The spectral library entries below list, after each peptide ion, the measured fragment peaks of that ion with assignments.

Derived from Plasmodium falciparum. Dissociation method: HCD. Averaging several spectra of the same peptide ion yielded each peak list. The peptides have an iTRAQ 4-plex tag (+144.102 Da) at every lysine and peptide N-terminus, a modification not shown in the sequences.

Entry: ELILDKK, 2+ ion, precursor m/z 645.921
<pre>
110.071;106
136.076;271
141.102;44
145.109;247 "whole tag"
147.044;38
155.081;37
158.092;54
163.120;179
175.119;107
181.097;40
183.112;40
212.103;39
228.182;61
246.157;80 "a1+"
246.193;80
260.136;37
274.152;90 "b1+"
274.188;58 "y1-NH3+"
290.214;35
291.215;999 "y1+"
301.199;61
334.675;37
339.723;40
362.254;77
372.238;48
378.246;38
387.237;201 "b2+"
388.235;63 "b2+ iso1"
388.268;176
390.284;264
392.262;48
400.270;48
402.247;143
404.299;391
405.258;47
419.310;71
420.261;39
429.220;50
441.294;85
454.279;80
461.320;174
462.196;89
472.326;91 "a3+"
484.226;33
485.756;79
500.321;198 "b3+"
501.318;82 "internal LDK"
502.236;33
503.295;117
503.367;243
509.350;85 "y6++"
513.352;39
514.309;44
515.332;45
516.253;48
517.383;44
530.305;54
542.305;52
544.320;41
561.402;56
563.412;781 "y2+"
573.870;57
575.280;42
576.347;40
587.362;44
601.345;37
602.316;285
602.369;93
602.443;405
603.362;40
604.344;46
613.348;85
613.403;71 "b4+"
615.356;49
621.336;56
624.359;55
625.368;94
628.348;94
628.416;398
631.022;52
631.352;45
636.328;74
636.867;57
636.917;97 "p-H2O++"
637.357;37
637.856;38
638.355;70
639.684;36
670.367;59
677.394;137
678.447;148
714.394;94
728.431;264 "b5+"
775.410;45
791.524;204 "y4+"
904.607;79 "y5+"
987.488;59
1017.688;52 "y6+"
1018.691;59 "y6+ iso1"
1146.743;75
</pre>
Chance of being right: 99%